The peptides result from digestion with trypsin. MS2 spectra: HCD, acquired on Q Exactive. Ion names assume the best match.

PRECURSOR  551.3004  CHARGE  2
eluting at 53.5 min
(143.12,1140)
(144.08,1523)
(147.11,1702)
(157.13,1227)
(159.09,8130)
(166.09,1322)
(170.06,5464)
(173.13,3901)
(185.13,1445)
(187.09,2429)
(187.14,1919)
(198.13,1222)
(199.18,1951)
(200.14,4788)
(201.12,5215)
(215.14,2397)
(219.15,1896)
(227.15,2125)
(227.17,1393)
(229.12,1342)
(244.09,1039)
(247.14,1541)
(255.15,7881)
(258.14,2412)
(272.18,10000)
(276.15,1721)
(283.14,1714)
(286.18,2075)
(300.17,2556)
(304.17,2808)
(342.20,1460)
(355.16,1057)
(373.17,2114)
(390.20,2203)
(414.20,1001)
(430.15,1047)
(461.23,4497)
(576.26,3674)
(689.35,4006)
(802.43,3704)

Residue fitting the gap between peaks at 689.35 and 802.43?
A residue mass of 113.08, that of leucine or isoleucine (L/I), matches the observed gap of 113.08.

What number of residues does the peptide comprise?
Residue count: 9.

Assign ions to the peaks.
m/z 147.11: y1
m/z 276.15: y2
m/z 390.20: y3
m/z 461.23: y4
m/z 576.26: y5
m/z 689.35: y6
m/z 802.43: y7
m/z 300.17: b2
m/z 258.14: y2-H2O
m/z 373.17: y3-NH3
m/z 272.18: a2
m/z 199.18: int(LI-CO)
m/z 201.12: int(LD-CO)
m/z 227.17: int(LI)
m/z 229.12: int(LD)
m/z 244.09: int(NE)
m/z 342.20: int(ILD)
m/z 414.20: int(LDAN)
m/z 430.15: int(DANE)
m/z 159.09: imm W

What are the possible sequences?
1) WLILDANEK | 99%

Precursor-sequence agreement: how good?
theoretical_mz=551.3006; error=-0.3 ppm.

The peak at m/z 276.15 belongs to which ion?
It is y2 at m/z 276.15: the last 2 residues (EK), charge 1+.